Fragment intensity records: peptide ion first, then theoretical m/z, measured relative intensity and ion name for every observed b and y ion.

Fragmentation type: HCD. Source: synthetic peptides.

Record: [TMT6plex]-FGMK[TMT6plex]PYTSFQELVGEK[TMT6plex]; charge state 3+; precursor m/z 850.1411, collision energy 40
376.276	77	y1
377.239	21	b1
434.260	21	b2
461.783	28	b4^2+
505.318	18	y2
510.309	2	b5^2+
562.340	100	y3
565.301	21	b3
591.841	19	b6^2+
633.351	4	y9^2+
642.365	24	b7^2+
661.408	52	y4
685.881	37	b8^2+
759.415	19	b9^2+
774.492	25	y5
823.444	38	b10^2+
887.966	31	b11^2+
903.535	15	y6
922.558	21	b4
944.508	7	b12^2+
1031.593	8	y7
1086.592	2	y15^2+
1178.662	3	y8
1182.675	3	b6
1265.694	4	y9
1366.742	3	y10
1626.858	5	y12

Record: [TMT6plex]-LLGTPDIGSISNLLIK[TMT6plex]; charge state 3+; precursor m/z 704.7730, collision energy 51
343.254	58	b1
358.268	5	y4^2+
376.276	76	y1
415.289	3	y5^2+
456.338	43	b2
489.360	55	y2
513.360	52	b3
602.444	26	y3
614.407	72	b4
715.528	4	y4
826.487	100	b6
916.603	2	y6
939.571	5	b7
996.593	4	b8
1083.625	3	b9

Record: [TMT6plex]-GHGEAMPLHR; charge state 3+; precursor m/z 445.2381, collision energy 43
175.119	54	y1
212.629	100	b2^2+
213.135	34	y3^2+
241.140	41	b3^2+
261.661	5	y4^2+
287.192	29	b1
305.661	63	b4^2+
312.178	20	y2
341.180	18	b5^2+
424.251	29	b2
425.262	27	y3
481.272	28	b3
522.315	52	y4
610.315	33	b4
653.355	12	y5
681.352	11	b5
724.392	3	y6
812.392	1	b6

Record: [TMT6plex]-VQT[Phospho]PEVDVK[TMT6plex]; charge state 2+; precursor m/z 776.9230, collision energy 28
329.239	18	b1
376.276	16	y1
457.297	13	b2
475.344	38	y2
590.371	9	y3
638.311	4	b3
689.440	7	y4
864.407	3	b5
915.535	100	y6
963.475	3	b6
1078.502	11	b7
1177.570	3	b8

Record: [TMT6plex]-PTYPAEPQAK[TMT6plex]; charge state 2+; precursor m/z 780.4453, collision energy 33
327.223	2	b1
376.276	36	y1
428.271	57	b2
447.313	24	y2
485.282	2	y7^2+
566.814	1	y8^2+
575.371	3	y3
591.334	77	b3
672.424	100	y4
688.387	2	b4
759.424	13	b5
801.467	9	y5
872.504	5	y6
888.466	35	b6
969.557	60	y7
1113.578	4	b8
1132.620	7	y8
1184.615	3	b9
1233.668	3	y9

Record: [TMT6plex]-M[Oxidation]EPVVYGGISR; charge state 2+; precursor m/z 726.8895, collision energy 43
175.119	89	y1
262.151	19	y2
375.235	6	y3
377.206	12	b1
432.257	9	y4
489.278	26	y5
506.248	15	b2
603.301	3	b3
652.341	31	y6
702.369	15	b4
751.410	21	y7
801.438	8	b5
850.478	7	y8
947.531	100	y9
1076.573	20	y10
1078.544	2	b8

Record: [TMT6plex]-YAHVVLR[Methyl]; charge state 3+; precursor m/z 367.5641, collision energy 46
189.135	51	y1
302.219	11	y2
393.234	100	b1
401.287	16	y3
464.271	38	b2
500.355	8	y4
601.330	2	b3

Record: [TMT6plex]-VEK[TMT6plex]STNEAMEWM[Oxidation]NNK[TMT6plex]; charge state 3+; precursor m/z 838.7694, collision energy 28
329.239	4	b1
376.202	2	y4^2+
376.276	21	y1
408.273	3	b3^2+
451.789	3	b4^2+
458.281	9	b2
469.242	8	y5^2+
490.319	14	y2
502.313	9	b5^2+
559.335	11	b6^2+
604.362	33	y3
623.856	46	b7^2+
659.374	68	b8^2+
724.895	52	b9^2+
751.397	11	y4
789.416	100	b10^2+
882.456	19	b11^2+
937.476	11	y5
955.973	7	b12^2+
1066.519	6	y6
1070.016	4	b14^2+
1093.535	4	y14^2+
1317.741	5	b8